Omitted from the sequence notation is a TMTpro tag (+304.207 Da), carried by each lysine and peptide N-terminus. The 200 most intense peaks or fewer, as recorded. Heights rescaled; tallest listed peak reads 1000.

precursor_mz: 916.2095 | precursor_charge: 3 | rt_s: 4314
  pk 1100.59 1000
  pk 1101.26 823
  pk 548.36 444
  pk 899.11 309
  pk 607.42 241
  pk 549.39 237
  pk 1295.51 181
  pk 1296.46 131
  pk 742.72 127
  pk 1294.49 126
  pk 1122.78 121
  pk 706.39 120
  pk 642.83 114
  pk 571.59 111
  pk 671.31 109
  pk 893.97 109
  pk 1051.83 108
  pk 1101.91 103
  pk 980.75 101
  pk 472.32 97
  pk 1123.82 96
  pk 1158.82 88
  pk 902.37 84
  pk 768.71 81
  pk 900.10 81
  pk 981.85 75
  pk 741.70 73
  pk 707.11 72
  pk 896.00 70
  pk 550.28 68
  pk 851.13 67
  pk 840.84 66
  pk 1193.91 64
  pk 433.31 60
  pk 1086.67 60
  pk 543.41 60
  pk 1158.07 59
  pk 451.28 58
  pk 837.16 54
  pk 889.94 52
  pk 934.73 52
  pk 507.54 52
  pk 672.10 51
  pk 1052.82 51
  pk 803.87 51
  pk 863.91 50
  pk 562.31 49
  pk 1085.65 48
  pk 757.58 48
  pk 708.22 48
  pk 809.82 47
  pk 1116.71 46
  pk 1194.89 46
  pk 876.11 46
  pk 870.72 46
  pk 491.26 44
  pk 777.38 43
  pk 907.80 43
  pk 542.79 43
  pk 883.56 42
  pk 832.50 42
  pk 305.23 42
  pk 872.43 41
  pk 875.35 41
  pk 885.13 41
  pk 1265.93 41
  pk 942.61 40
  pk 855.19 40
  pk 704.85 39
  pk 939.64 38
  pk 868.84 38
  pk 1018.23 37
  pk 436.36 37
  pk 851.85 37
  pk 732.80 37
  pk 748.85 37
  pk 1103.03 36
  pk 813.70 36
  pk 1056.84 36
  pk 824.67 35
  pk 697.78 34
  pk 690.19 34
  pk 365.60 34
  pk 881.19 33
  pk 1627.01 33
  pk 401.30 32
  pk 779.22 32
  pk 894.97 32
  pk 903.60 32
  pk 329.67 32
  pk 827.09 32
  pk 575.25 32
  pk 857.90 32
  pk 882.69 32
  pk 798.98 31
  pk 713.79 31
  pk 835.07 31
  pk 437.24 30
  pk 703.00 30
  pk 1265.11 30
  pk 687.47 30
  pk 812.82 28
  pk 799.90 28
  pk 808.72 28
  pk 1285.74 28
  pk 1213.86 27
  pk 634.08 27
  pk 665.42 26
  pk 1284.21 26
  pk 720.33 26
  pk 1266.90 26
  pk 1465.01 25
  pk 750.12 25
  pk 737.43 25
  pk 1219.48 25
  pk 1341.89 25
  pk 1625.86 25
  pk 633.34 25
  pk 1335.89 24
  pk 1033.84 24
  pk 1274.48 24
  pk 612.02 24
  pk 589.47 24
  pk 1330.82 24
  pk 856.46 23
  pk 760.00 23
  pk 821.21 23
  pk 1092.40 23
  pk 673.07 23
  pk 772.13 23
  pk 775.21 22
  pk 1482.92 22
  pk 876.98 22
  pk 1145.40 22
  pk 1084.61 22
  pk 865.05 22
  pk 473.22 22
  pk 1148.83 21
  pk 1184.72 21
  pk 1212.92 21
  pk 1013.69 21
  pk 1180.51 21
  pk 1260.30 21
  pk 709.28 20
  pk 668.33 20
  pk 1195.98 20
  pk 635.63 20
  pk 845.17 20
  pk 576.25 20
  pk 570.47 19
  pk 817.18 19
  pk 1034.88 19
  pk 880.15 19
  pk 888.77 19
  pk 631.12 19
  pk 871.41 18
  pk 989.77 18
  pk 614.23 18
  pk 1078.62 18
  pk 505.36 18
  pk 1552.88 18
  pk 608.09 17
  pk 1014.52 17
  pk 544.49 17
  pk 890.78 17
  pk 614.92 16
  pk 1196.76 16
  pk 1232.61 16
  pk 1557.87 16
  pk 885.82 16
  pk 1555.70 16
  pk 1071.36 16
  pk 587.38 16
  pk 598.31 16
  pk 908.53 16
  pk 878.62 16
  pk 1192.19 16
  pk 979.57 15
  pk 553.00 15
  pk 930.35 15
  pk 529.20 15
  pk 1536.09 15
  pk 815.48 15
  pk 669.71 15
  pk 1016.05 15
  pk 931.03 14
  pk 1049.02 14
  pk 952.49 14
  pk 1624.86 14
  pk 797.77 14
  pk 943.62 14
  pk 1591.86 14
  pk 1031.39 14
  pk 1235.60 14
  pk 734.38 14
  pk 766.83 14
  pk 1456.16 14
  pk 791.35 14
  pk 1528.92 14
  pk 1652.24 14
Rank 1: GAPGAAAAAAAGAAGAAAAAAKPK (prob. 99%)
Modifications: only the fixed ones; Theoretical neutral mass: 2745.6071 Da; Bonds covered: 14 of 23; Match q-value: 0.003; From protein: Protein 4.1 homolog (cora, Q9V8R9); Residues: 755-778; Order not shown by the fragments: G1-A9
Fragment ions:
y1 451.28
y2 548.36
b12 2+ 571.59
b14 2+ 642.83
b15 2+ 671.31
b16 2+ 706.39
b9 942.61
b9 iso1 943.62
y3 980.75
y3 iso1 981.85
b10 1013.69
y4 1051.83
y4 iso1 1052.82
b11 1084.61
b22 2+ 1100.59
y5 1122.78
y5 iso1 1123.82
y6 1193.91
y6 iso1 1194.89
y8 1335.89
b17 1482.92

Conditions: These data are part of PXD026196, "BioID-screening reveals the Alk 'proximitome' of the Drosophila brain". Sample from Drosophila melanogaster. Sample details: material: larval brain; extract: streptavidin pull-down of biotinylated proteins. The digest was prepared with trypsin. For these measurements the instrument was Orbitrap Fusion Lumos and fragmentation was done by CID. Fragments were measured at unit resolution, so match them within 0.5 m/z.